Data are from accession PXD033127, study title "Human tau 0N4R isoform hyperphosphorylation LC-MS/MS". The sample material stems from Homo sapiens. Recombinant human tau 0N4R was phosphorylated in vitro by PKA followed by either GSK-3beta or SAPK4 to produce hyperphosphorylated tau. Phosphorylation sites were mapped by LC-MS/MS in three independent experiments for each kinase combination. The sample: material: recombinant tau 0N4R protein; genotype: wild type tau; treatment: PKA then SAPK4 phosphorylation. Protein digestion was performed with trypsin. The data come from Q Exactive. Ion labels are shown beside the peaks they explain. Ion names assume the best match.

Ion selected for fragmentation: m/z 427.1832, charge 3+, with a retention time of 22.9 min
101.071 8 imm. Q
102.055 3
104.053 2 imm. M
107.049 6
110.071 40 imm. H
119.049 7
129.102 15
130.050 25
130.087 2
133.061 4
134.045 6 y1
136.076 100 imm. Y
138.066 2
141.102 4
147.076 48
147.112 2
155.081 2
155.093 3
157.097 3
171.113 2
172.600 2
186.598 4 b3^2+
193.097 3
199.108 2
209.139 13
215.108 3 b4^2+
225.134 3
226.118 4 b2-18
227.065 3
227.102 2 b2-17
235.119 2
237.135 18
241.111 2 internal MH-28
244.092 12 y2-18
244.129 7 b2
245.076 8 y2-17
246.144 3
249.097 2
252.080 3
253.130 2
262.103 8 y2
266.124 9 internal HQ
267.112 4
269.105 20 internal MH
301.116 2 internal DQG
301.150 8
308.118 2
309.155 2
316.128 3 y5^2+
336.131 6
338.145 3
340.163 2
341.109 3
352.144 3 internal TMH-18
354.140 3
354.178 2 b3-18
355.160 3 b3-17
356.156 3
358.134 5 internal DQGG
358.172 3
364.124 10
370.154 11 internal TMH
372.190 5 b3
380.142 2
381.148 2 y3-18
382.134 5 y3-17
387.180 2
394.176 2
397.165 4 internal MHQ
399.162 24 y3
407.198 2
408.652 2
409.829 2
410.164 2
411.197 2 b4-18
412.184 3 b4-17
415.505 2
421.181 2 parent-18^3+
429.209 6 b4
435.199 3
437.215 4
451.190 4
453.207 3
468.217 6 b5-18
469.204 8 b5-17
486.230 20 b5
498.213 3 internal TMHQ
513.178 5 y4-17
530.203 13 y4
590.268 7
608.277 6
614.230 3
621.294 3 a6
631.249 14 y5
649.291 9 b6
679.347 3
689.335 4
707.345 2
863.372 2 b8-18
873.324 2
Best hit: KDQGGYTMHQD (confident)
Monoisotopic mass: 1278.5299 Da
Error: -1.7 ppm
Backbone bonds with an ion: 9 of 10
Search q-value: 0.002
Protein match: Microtubule-associated protein tau (MAPT, P10636)
Observed mass: 1278.528 Da
Termini: one end was not made by the enzyme
Order not fixed by the main ion series: K1-D2